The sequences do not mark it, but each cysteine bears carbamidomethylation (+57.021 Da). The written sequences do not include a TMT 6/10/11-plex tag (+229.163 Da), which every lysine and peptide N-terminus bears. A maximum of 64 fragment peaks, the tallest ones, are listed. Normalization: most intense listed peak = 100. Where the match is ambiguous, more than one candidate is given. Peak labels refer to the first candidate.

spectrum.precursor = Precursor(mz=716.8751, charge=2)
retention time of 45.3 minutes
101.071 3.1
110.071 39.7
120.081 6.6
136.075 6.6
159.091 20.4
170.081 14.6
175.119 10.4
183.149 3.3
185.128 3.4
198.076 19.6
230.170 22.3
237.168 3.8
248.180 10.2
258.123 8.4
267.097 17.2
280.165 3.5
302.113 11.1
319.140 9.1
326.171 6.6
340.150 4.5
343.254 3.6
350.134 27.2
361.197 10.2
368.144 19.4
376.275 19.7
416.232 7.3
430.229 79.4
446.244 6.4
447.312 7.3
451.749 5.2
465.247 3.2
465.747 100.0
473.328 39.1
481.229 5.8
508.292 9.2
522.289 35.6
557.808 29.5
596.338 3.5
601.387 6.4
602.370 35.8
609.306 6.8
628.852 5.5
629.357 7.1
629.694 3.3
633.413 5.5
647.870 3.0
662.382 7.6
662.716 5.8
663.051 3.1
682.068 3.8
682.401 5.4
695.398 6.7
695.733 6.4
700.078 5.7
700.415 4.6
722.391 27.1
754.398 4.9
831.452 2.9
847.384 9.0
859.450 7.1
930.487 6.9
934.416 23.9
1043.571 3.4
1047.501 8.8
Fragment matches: 319.140 is y2+, 446.244 is b2+, 609.306 is b3+, 722.391 is b4+, 859.450 is b5+, 430.229 is b5++, 930.487 is b6+, 465.747 is b6++, 1043.571 is b7+, 522.289 is b7++, 557.808 is b8++, 302.113 is y2-NH3+, 831.452 is a5+, 185.128 is int(AL), 258.123 is int(AW), 110.071 is immonium H, 136.075 is immonium Y, 159.091 is immonium W, 230.170 is intact tag
Top candidate: TDYLHALAWN - firm, 98%
Formula: C64[13C]4H98N15[15N]O18; Calculated mass: 1431.7350 Da; Precursor mass error: +0.5 ppm; Intensity explained: 50%; Backbone bonds with an ion: 7 of 9; Protein match: NADH-quinone oxidoreductase subunit D (nuoD, A0ABX6NP24); Residues: 103-112; Protein's organism: Oceanidesulfovibrio marinus; Order taken from the database: T1-D2, W9-N10

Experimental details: Taxon: Oceanidesulfovibrio marinus. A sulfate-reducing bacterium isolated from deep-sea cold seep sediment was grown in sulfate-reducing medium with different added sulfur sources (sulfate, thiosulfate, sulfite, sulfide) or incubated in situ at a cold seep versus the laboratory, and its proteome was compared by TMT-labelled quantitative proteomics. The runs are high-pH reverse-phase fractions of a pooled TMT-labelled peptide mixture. Cells lysed by sonication in 8 M urea; reduced, alkylated, trypsin digested; TMT labelled, pooled; high-pH reverse-phase fractionation; nanoLC-MS/MS on Q Exactive Plus, NSI positive mode, data-dependent acquisition. Enzyme: trypsin. Which instrument and fragmentation? Q Exactive Plus and HCD.